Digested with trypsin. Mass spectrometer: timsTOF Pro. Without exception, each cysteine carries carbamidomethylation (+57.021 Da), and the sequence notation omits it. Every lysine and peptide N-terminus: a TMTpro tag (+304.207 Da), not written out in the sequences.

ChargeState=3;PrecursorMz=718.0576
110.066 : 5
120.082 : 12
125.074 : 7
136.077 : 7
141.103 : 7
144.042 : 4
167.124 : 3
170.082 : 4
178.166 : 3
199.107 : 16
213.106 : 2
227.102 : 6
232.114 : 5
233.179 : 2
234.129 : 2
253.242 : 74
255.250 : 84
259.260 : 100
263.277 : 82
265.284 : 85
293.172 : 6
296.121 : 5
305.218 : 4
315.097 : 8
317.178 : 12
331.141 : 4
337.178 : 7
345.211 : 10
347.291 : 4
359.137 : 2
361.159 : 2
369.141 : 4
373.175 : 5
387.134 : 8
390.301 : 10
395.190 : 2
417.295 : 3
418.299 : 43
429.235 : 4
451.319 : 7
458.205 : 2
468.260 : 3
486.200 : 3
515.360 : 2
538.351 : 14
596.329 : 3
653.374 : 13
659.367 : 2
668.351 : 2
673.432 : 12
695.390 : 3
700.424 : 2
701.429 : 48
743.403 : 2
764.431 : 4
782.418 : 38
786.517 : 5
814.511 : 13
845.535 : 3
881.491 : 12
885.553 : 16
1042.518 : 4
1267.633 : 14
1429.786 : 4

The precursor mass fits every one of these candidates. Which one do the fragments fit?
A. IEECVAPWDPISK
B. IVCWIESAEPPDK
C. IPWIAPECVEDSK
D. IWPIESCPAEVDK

Answer C: IPWIAPECVEDSK. Number of matched b and y ions: 3 for A, 2 for B, 11 for C and 4 for D.

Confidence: 0.99
Annotation:
  701.429 b3
  418.299 b1
  782.418 y4
  885.553 b5
  1267.633 y8
  538.351 y2
  653.374 y3
  814.511 b4
  673.432 a3
  881.491 y5
  390.301 a1
  387.134 internal PEC
  451.319 y1
  786.517 a4
  468.260 internal PWIA
  486.200 internal PECV
  515.360 b2